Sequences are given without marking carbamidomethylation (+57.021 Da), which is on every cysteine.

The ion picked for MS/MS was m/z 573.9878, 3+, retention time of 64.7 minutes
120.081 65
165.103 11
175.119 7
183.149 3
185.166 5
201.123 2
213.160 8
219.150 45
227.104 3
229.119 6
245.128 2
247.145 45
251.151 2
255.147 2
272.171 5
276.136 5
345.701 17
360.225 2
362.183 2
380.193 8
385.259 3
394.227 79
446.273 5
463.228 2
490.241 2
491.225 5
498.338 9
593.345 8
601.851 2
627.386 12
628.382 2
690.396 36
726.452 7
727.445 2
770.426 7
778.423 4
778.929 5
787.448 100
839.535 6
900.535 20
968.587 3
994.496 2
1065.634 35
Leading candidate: FQELHPELVELLPR
Reliability: firm
Modified residues: none | Calculated monoisotopic mass: 1718.9356 Da | Matched intensity: 32% | Backbone bonds with an ion: 11 of 13 | Taxon: Brucella abortus | Measured neutral mass: 1718.942 Da | Order taken from the database: F1-Q2, E3-L4
Labelled peaks: 120.081 [imm(F)]; 1065.634 [y9]; 627.386 [y5]; 498.338 [y4]; 593.345 [y10-NH3 2+]; 380.193 [int(ELH)]; 175.119 [y1]; 726.452 [y6]; 839.535 [y7]; 276.136 [b2]; 778.929 [y13-NH3 2+ M+1]; 272.171 [y2]; 778.423 [y13-NH3 2+]; 385.259 [y3]; 968.587 [y8]; 601.851 [y10 2+]; 994.496 [b8]; 255.147 [y2-NH3]; 362.183 [int(ELH-H2O)]
Probably co-isolated: FVIPPFTAVR [z=2] - 247.145 [b2]; 446.273 [y4]; 690.396 [y6]; 787.448 [y7]; 900.535 [y8]

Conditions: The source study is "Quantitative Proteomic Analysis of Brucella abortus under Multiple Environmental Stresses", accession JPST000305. Derived from Brucella abortus. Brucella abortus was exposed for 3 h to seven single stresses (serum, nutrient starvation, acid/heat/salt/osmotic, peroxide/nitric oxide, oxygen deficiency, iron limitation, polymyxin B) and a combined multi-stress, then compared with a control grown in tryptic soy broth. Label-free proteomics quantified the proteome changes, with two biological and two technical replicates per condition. Recorded for this sample: strain: 104-M; material: cells. The proteins had been digested by trypsin. What were the spectra measured on? Q Exactive.